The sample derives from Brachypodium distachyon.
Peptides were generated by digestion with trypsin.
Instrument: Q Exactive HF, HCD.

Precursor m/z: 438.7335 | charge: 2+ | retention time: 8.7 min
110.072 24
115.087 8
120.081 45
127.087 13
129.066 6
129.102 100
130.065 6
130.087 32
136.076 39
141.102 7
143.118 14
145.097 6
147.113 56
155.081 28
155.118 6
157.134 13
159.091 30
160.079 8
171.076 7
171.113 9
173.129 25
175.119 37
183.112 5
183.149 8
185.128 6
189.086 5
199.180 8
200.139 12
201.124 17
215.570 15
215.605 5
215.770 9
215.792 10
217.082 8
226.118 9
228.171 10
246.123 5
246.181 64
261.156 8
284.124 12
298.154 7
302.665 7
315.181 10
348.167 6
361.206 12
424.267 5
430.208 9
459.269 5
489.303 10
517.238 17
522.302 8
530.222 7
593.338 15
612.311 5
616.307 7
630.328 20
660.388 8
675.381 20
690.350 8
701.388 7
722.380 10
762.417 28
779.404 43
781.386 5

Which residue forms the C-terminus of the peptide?
R, that is, arginine.

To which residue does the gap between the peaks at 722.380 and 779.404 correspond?
It works out to 57.024, which fits glycine (G) (residue mass 57.021).

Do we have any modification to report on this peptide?
None to report.

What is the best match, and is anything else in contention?
PGEAFTVR
Confidence: confident, 98%
Alternative assignments: -

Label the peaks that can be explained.
120.081 imm. F
779.404 y7
175.119 y1
155.081 b2
593.338 y5
127.087 a2
284.124 b3
722.380 y6
522.302 y4